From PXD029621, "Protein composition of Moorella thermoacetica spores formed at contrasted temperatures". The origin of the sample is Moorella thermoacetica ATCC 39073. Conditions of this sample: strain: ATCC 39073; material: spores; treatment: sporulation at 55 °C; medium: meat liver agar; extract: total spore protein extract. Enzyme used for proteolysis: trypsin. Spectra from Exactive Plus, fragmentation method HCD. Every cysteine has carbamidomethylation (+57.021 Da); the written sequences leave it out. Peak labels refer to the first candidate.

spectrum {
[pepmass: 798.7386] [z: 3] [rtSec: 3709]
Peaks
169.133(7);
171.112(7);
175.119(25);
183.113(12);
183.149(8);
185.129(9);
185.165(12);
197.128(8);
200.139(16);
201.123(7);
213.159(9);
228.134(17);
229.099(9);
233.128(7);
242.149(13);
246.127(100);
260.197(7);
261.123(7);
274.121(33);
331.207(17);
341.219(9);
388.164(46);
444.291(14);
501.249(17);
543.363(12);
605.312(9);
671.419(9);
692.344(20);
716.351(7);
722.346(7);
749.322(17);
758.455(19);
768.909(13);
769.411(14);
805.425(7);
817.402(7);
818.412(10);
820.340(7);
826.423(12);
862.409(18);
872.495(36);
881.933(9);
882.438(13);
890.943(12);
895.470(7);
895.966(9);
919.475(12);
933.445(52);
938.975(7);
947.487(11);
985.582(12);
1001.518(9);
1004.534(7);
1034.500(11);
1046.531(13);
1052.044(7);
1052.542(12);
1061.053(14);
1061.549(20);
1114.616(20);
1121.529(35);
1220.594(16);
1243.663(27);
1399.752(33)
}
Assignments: 175.119 [y1+] | 331.207 [y3+] | 444.291 [y4+] | 543.363 [y5+] | 671.419 [y6+] | 758.455 [y7+] | 872.495 [y8+] | 985.582 [y9+] | 1114.616 [y10+] | 1243.663 [y11+] | 1399.752 [y13+] | 768.909 [y14++] | 826.423 [y15++] | 890.943 [y16++] | 947.487 [y17++] | 1061.053 [y19++] | 274.121 [b2+] | 388.164 [b3+] | 501.249 [b4+] | 881.933 [y16-H2O++] | 882.438 [y16-NH3++] | 938.975 [y17-NH3++] | 1052.044 [y19-H2O++] | 1052.542 [y19-NH3++] | 246.127 [a2+] | 171.112 [LG internal] | 185.165 [VL-CO internal] | 200.139 [LN-CO internal] | 213.159 [VL internal] | 228.134 [LN internal] | 341.219 [LNL internal] | 769.411 [y14++ iso1] | 1061.549 [y19++ iso1]
ID: CLNLIEDHGVEEINSQVLGVR (99%)
Modified residues: only the fixed ones; Elemental formula: C101H168N30O35S; Mass error: -2.9 ppm; Backbone bonds with an ion: 17 of 20; Order not fixed by the main ion series: C1-L2, G9-V10, G19-V20